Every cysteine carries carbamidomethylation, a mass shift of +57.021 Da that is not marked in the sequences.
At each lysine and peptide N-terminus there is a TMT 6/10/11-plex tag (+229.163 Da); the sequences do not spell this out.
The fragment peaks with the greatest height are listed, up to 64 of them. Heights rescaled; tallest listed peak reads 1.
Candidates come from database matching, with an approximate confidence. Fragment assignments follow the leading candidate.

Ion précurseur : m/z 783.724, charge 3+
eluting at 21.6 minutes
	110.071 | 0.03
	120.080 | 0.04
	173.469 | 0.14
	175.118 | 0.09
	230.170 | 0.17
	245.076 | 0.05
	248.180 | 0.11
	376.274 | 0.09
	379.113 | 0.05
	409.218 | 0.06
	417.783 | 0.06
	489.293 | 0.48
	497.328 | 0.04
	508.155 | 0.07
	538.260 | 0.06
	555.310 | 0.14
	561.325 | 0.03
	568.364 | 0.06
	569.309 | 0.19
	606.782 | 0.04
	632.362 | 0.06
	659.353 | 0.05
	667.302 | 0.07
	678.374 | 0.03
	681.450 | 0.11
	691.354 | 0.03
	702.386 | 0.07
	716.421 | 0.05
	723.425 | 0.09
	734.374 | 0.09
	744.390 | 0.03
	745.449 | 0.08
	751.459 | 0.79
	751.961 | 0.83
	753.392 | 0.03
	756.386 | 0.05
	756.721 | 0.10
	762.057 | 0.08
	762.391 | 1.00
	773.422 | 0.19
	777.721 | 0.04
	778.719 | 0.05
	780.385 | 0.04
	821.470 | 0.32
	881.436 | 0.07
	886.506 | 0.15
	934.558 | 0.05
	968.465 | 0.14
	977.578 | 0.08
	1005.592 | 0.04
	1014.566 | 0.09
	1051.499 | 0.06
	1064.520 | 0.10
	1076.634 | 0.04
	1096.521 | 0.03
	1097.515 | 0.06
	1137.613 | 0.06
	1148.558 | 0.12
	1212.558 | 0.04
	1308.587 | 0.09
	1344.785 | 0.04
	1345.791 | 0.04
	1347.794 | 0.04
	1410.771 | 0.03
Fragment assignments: 120.080 = imm F, 175.118 = y(1)+, 230.170 = whole tag, 409.218 = y(3)+, 489.293 = b(5)++, 538.260 = y(4)+, 569.309 = b(6)++, 606.782 = y(10)++, 667.302 = y(5)+, 691.354 = b(8)++, 762.391 = prec-CH4SO+++, 777.721 = prec-H2O+++, 780.385 = y(6)+, 881.436 = y(7)+, 968.465 = y(8)+, 977.578 = b(5)+, 1051.499 = y(9)-CH4SO+, 1137.613 = b(6)+, 1148.558 = y(10)-CH4SO+, 1212.558 = y(10)+, 1308.587 = y(11)-CH4SO+
Leading candidate: KAGFDCPM[Oxidation]STLEESFR (99%)
PTMs: oxidation on M8 | Calculated monoisotopic mass: 2348.1546 Da | Explained intensity: 39% | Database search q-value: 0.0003 | Protein match: NmrA-like domain-containing protein (CTHT_0072310, G0SFV9) | Residues: 326-341 | Species: Chaetomium thermophilum | Order not shown by the fragments: K1-D5, P7-M8, S14-F15
Probably mixed in: M[Oxidation]LAALPGYQK, charge 2, m/z 783.46; its peaks: 376.274 = y(1)+, 561.325 = b(3)+, 632.362 = b(4)+, 745.449 = b(5)+, 821.470 = y(5)+, 934.558 = y(6)+, 1005.592 = y(7)+

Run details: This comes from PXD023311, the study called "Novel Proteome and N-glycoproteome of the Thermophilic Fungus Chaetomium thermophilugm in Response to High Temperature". The sample was taken from Thermochaetoides thermophila. Experimental condition: strain: CGMCC 3.17990; material: mycelium; medium: CCM medium; time: 3 days growth; temperature: 30, 50 and 55 °C mixed in one TMT set; fraction: 6. Protein digestion was performed with trypsin. Acquired on Q Exactive Plus with HCD.